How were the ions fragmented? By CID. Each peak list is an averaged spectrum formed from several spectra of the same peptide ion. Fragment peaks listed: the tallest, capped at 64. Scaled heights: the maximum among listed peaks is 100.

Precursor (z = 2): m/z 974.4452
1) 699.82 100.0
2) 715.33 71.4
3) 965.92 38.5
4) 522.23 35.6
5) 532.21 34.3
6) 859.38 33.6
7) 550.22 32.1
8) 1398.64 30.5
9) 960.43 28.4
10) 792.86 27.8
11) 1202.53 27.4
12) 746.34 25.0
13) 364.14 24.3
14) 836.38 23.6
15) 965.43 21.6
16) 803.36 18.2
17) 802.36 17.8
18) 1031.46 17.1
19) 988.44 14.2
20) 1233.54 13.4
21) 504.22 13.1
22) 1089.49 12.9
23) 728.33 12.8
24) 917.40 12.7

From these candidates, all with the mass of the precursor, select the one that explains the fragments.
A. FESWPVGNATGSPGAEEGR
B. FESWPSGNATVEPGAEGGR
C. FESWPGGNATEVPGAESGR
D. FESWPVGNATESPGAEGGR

Final answer: A, FESWPVGNATGSPGAEEGR.

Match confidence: near certain, 99%
Fragment matches: y7 = 715.33; y8 = 802.36; y9 = 859.38; y10 = 960.43; y11 = 1031.46; y13 = 1202.53; y15 = 1398.64; y15^2 = 699.82; y16^2 = 792.86; y17^2 = 836.38; b3 = 364.14; b4 = 550.22; b6 = 746.34; b7 = 803.36; b8 = 917.40; b9 = 988.44; b10 = 1089.49; b12 = 1233.54; b4-H2O = 532.21; b6-H2O = 728.33; a4 = 522.23; parent-H2O^2 = 965.43; parent-NH3^2 = 965.92